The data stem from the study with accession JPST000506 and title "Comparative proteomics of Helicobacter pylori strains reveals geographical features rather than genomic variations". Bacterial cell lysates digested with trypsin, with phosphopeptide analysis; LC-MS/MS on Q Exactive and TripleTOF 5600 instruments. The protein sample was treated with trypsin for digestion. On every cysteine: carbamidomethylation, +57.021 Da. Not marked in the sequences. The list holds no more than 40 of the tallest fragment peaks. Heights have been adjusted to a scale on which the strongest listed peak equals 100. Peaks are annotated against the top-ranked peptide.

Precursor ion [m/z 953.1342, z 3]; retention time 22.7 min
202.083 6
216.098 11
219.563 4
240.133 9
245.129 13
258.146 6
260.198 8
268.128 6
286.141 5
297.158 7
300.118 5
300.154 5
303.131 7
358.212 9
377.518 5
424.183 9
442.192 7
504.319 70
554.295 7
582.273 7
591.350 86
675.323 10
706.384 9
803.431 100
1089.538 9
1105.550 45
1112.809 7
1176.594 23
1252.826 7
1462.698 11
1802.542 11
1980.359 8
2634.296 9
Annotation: 260.198 is y2, 504.319 is y4, 591.350 is y5, 706.384 is y6, 803.431 is y7, 1105.550 is y10, 1176.594 is y11, 258.146 is b3, 240.133 is b3-H2O, 442.192 is b5-NH3, 554.295 is b6-H2O, 1462.698 is b14-NH3, 202.083 is SN internal, 216.098 is NT internal, 245.129 is PF internal, 300.118 is PN(deam)S internal, 303.131 is SNT internal, 358.212 is PFL internal
Sequences that fit:
* GSLSNLNNTYNSITTTASNTPN(deam)SPFLK - 0.90
PTMs: deamidation on N22 | Molecular formula: C122H193N33O46 | Precursor error: +1.1 ppm | Explained intensity: 80% | Cleavages seen: 8 of 26 | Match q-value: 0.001 | Stretches of unproven order: G1-L3, S4-T16, S18-T20, P24-F25, L26-K27